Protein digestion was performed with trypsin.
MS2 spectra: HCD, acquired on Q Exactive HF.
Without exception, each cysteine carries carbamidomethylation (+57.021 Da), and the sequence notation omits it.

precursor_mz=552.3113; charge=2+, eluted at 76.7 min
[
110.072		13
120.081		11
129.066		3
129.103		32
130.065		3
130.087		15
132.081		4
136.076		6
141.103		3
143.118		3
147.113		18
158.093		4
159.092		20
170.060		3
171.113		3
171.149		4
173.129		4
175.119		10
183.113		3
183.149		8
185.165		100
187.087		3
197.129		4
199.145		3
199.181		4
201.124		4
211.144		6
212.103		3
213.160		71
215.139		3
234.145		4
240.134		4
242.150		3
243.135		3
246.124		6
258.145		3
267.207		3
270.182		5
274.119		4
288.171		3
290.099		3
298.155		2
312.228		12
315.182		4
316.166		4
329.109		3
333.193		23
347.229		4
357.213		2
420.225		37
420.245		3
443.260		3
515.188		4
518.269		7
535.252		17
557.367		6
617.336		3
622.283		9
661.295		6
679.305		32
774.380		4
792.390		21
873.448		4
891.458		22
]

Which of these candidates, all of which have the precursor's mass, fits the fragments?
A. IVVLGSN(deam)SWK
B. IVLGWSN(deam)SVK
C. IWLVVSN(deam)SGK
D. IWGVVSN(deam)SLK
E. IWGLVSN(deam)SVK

Answer: A
Ion types: b and y; matched: 10 for A, 3 for B, 1 for C, 2 for D and 1 for E.

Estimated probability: 99%
Assigned peaks: 147.113 -> y_1 +K | 333.193 -> y_2 +W | 420.225 -> y_3 +S | 535.252 -> y_4 +N(deam) | 622.283 -> y_5 +S | 679.305 -> y_6 +G | 792.390 -> y_7 +L | 891.458 -> y_8 +V | 213.160 -> b_2 +IV | 312.228 -> b_3 +V | 129.103 -> y_1-H2O | 130.087 -> y_1-NH3 | 315.182 -> y_2-H2O | 316.166 -> y_2-NH3 | 661.295 -> y_6-H2O | 774.380 -> y_7-H2O | 873.448 -> y_8-H2O | 185.165 -> a_2 | 143.118 -> int(LG-CO) | 171.113 -> int(LG) | 171.149 -> int(VV-CO) | 199.145 -> int(VV) | 240.134 -> int(LGS-H2O) | 246.124 -> int(SW-CO) | 258.145 -> int(LGS) | 270.182 -> int(VLG) | 274.119 -> int(SW) | 290.099 -> int(SN(deam)S) | 357.213 -> int(VLGS) | 159.092 -> immonium W